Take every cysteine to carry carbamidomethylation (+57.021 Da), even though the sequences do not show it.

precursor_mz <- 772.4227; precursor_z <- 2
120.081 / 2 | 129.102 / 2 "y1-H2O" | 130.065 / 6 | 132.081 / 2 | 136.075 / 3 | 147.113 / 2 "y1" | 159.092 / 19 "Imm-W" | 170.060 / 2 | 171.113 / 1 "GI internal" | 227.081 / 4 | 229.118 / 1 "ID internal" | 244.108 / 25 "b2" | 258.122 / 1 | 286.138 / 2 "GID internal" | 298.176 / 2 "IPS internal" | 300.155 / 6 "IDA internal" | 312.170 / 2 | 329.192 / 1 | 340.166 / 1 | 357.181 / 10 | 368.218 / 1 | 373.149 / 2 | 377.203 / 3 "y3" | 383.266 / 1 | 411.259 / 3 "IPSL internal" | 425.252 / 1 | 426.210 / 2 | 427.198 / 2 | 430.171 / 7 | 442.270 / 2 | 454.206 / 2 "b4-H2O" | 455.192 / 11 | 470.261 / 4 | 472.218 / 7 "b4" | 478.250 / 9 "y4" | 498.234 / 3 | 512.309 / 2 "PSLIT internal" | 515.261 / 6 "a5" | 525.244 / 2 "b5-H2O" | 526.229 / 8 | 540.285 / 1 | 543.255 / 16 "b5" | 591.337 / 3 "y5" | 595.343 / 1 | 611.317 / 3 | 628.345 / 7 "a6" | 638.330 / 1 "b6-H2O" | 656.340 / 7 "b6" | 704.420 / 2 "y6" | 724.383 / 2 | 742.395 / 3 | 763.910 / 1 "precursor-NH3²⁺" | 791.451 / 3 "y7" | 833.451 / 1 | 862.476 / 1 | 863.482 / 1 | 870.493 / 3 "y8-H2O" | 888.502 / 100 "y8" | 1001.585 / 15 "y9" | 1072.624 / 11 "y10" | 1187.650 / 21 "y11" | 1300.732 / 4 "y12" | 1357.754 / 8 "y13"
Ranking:
1. WGIDAIPSLITTEK, probability 99%
Modified residues: none
Chemical formula: C71H114N16O22
Monoisotopic mass: 1542.8294 Da
Error: +1.0 ppm
Share of listed intensity explained: 76%
Bond coverage: 12 of 13
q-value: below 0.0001
Neutral mass: 1542.831 Da
Order not fixed by the main ion series: T12-E13

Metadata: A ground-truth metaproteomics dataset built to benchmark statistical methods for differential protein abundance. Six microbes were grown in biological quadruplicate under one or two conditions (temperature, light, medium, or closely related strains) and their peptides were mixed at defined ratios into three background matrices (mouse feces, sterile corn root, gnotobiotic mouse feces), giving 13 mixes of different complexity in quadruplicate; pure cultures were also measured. Digested with trypsin. The fragmentation method was HCD, and the measurements were made on Orbitrap Exploris 480.